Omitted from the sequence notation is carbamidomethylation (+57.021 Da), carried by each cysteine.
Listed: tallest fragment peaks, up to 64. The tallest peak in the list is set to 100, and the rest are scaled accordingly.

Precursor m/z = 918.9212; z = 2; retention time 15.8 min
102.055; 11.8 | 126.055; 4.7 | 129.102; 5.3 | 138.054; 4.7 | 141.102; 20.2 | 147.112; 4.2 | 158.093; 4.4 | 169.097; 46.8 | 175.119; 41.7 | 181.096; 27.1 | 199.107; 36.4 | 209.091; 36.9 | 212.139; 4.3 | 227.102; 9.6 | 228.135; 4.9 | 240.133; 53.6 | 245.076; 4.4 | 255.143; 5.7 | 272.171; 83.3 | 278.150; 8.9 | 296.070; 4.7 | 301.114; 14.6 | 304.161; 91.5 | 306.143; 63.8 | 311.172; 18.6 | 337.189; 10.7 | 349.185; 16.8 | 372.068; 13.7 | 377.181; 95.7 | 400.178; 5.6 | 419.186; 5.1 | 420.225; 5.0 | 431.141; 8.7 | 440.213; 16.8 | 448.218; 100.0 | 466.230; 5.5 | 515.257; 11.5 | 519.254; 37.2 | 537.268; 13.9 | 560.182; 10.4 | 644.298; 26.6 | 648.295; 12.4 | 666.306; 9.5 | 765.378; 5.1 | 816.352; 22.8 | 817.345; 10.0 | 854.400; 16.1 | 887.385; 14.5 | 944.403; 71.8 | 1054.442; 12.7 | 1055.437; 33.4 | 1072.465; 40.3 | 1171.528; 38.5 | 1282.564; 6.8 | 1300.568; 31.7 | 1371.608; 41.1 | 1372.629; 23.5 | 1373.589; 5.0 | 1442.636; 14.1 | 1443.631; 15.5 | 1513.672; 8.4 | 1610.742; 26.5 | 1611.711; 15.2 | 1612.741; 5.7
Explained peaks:
mz,ion
175.12,y(1)
272.17,y(2)
515.26,y(4)
644.30,y(5)
816.35,y(7)
887.39,y(8)
944.40,y(9)
1072.47,y(10)
1171.53,y(11)
1300.57,y(12)
1371.61,y(13)
1442.64,y(14)
1513.67,y(15)
1610.74,y(16)
854.40,y(17)(2+)
227.10,b(2)
466.23,b(5)
537.27,b(6)
666.31,b(7)
765.38,b(8)
158.09,y(1)-17
255.14,y(2)-17
1054.44,y(10)-18
1055.44,y(10)-17
1282.56,y(12)-18
209.09,b(2)-18
306.14,b(3)-18
377.18,b(4)-18
448.22,b(5)-18
519.25,b(6)-18
648.30,b(7)-18
102.06,a(1)
199.11,a(2)
141.10,PA-28 internal
169.10,PA internal
228.14,VQ internal
240.13,PAA internal
245.08,N[+0.9840]E internal
301.11,GAGN[+0.9840] internal
311.17,PAAA internal
337.19,PPAA internal
440.21,PAAAE internal
1443.63,y(14)+i
Interpretation: EPPAAAEVQGAGN[+0.9840]ENEPR, 99%
PTMs: deamidation on N13; Calculated monoisotopic mass: 1835.8286 Da; Precursor mass error: -0.4 ppm; Backbone bonds with an ion: 15 of 17

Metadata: Material from Homo sapiens was analysed. Experimental condition: run type: fraction series; material: post-mortem brain tissue; clinical group: dementia; fraction: ERLIC fraction 17. Fragmentation: HCD.